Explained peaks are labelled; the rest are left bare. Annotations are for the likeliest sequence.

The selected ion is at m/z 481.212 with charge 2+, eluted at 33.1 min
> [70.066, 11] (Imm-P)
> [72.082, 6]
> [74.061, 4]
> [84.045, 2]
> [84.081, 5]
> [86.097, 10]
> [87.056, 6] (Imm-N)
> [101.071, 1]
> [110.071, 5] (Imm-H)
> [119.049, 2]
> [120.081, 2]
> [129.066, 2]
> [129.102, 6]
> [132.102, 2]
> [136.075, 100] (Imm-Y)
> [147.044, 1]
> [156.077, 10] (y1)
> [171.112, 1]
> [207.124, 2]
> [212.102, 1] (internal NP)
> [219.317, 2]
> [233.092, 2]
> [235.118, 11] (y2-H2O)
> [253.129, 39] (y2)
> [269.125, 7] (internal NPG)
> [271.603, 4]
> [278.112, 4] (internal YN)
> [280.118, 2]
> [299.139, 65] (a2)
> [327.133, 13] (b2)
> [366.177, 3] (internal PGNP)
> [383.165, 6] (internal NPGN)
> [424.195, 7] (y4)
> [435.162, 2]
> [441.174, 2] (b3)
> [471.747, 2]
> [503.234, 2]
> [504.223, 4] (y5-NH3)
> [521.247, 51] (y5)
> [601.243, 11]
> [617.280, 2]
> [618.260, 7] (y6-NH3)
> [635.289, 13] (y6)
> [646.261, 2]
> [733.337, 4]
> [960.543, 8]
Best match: YYNPGNPH
Confidence: 0.99
PTMs: none; Molecular formula: C44H56N12O13; Monoisotopic mass: 960.4090 Da; Cleavages seen: 5 of 7; Taxon: Homo sapiens; Order not shown by the fragments: G5-N6

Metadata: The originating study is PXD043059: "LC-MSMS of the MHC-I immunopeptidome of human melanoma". Species: Homo sapiens. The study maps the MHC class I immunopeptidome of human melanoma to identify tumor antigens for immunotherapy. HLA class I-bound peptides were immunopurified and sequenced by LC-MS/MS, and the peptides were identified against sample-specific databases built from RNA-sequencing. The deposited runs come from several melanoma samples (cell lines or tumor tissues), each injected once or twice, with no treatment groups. Sample conditions: extract: MHC class I immunoprecipitated peptides. Enzyme: none (no digestion step). Measurements were performed with orbitrap as the instrument.